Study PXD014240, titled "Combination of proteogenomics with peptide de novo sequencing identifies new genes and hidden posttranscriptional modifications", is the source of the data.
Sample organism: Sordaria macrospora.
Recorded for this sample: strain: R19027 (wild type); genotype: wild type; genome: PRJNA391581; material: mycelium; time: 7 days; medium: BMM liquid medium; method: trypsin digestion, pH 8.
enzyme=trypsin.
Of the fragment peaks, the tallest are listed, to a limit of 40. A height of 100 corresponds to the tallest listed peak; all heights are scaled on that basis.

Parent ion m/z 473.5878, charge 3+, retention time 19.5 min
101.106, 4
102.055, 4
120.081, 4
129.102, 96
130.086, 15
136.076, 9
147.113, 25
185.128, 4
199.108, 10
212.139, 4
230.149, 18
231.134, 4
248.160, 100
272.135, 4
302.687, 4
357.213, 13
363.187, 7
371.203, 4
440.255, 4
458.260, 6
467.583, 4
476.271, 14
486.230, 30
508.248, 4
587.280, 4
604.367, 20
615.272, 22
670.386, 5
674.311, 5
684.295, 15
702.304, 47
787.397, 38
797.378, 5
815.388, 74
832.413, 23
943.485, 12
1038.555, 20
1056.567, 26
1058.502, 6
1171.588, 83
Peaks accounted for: 147.113 y1, 248.160 y2, 363.187 y3, 476.271 y4, 604.367 y5, 302.687 y5^2+, 272.135 b2, 371.203 b3, 486.230 b4, 615.272 b5, 702.304 b6, 815.388 b7, 943.485 b8, 1056.567 b9, 1171.588 b10, 129.102 y1-H2O, 130.086 y1-NH3, 230.149 y2-H2O, 231.134 y2-NH3, 458.260 y4-H2O, 684.295 b6-H2O, 797.378 b7-H2O, 1038.555 b9-H2O, 587.280 a5, 674.311 a6, 787.397 a7, 467.583 precursor-H2O^3+, 357.213 int KID, 101.106 imm K, 102.055 imm E
Candidate: DRVDESIKIDTK - 99%
PTMs: none
Chemical formula: C59H103N17O23
Calculated monoisotopic mass: 1417.7413 Da
Precursor mass error: +0.2 ppm
Intensity explained: 91%
Backbone bonds with an ion: 10 of 11
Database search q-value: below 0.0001
From protein: type I protein arginine methyltransferase (SMACR_02391, A0A8S8ZPJ7)
Species: Sordaria macrospora
Neutral mass: 1417.742 Da
Residues the ladder does not order: D1-R2